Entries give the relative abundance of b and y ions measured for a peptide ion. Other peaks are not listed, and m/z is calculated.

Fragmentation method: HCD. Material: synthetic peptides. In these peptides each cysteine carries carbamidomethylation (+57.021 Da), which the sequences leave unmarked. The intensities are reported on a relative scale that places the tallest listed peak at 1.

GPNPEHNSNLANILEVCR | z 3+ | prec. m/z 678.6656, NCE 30
155.081,0.138 (b2)
175.119,0.195 (y1)
366.177,0.038 (b4)
434.218,0.228 (y3)
474.202,0.117 (b9++)
530.744,0.118 (b10++)
563.261,0.478 (y4)
623.284,0.130 (b12++)
676.345,1.000 (y5)
789.429,0.252 (y6)
883.436,0.067 (y15++)
903.472,0.510 (y7)
947.397,0.103 (b9)
974.509,0.221 (y8)
1060.481,0.072 (b10)
1245.561,0.054 (b12)

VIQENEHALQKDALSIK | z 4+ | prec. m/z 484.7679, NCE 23
147.113,0.022 (y1)
213.160,0.172 (b2)
260.197,0.004 (y2)
323.692,0.004 (y6++)
341.218,0.015 (b3)
347.229,0.007 (y3)
387.740,0.007 (y7++)
408.575,0.005 (y11+++)
425.706,0.001 (b7++)
430.898,0.001 (b11+++)
451.589,0.004 (y12+++)
451.769,0.005 (y8++)
460.313,0.007 (y4)
461.225,0.001 (b8++)
469.241,0.004 (b12+++)
470.261,0.003 (b4)
489.604,0.024 (y13+++)
508.311,0.013 (y9++)
531.350,0.019 (y5)
532.618,0.108 (y14+++)
543.830,0.027 (y10++)
559.625,0.002 (b15+++)
575.304,1.000 (y15+++)
612.359,0.028 (y11++)
612.999,0.397 (y16+++)
646.377,0.033 (y6)
676.880,0.007 (y12++)
733.902,0.048 (y13++)
774.472,0.012 (y7)
798.423,0.070 (y14++)
838.934,0.001 (b15++)
862.452,0.015 (y15++)
902.531,0.008 (y8)
1015.615,0.001 (y9)

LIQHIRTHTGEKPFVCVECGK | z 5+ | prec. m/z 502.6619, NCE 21
147.113,0.054 (y1)
182.586,0.029 (y3++)
204.134,0.054 (y2)
227.175,0.539 (b2)
247.107,0.072 (y4++)
296.642,0.103 (y5++)
364.165,0.311 (y3)
367.549,0.061 (b9+++)
376.657,0.251 (y6++)
386.556,0.035 (b10+++)
493.208,1.000 (y4)
500.296,0.327 (b8++)
504.239,0.244 (y13+++)
553.642,0.133 (b14+++)
586.665,0.390 (b15+++)
592.276,0.681 (y5)
640.009,0.661 (b16+++)
673.031,0.178 (b17+++)
705.331,0.119 (y12++)
752.307,0.352 (y6)
755.855,0.065 (y13++)
851.375,0.052 (y7)

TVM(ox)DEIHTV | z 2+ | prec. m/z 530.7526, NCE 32
110.071,0.232 (imm. H)
118.086,0.051 (y1)
201.123,0.734 (b2)
219.134,0.201 (y2)
348.159,0.094 (b3)
356.193,0.708 (y3)
421.689,0.129 (b7++)
430.695,0.174 (y7++)
463.186,0.020 (b4)
469.277,0.157 (y4)
472.213,0.017 (b8++)
480.229,0.116 (y8++)
592.228,0.034 (b5)
598.320,0.129 (y5)
705.312,0.030 (b6)
713.346,0.348 (y6)
842.371,0.303 (b7)
860.382,1.000 (y7)
959.450,0.036 (y8)

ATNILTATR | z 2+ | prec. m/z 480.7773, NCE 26
173.092,0.116 (b2)
175.119,0.019 (y1)
276.167,0.034 (y2)
287.135,0.251 (b3)
337.713,0.005 (y6++)
347.204,0.098 (y3)
394.735,0.029 (y7++)
400.219,0.165 (b4)
445.259,0.031 (y8++)
448.251,0.496 (y4)
513.303,0.036 (b5)
561.336,1.000 (y5)
614.351,0.012 (b6)
674.420,0.222 (y6)
685.388,0.005 (b7)
788.462,0.353 (y7)
889.510,0.010 (y8)